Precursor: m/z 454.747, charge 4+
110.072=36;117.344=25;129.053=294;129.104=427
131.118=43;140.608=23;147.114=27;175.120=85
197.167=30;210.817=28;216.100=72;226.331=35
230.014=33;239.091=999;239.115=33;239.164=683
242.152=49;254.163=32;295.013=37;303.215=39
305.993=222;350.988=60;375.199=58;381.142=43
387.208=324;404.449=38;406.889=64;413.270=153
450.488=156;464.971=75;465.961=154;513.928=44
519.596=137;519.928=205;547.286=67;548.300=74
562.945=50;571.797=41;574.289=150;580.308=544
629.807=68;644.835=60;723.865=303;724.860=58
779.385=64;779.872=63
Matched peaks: 175.120: y1; 303.215: y2; 387.208: y10^3; 450.488: prec-NH3^4; 548.300: y4; 571.797: y10-NH3^2; 580.308: y10^2; 644.835: y11^2; 723.865: y13^2; 779.385: y14-NH3^2
Rank 1: KLQGTEPRPSSSNMKR
Conf.: highly likely
Chemical formula: C74H130N26O25S
From protein: Kinesin light chain 4 (KLC4, Q9NSK0)
Protein positions: 572-587
Protein's organism: Homo sapiens

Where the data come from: Sample source (organism): Homo sapiens. The digest was prepared with trypsin. The peptide ions were fragmented by HCD.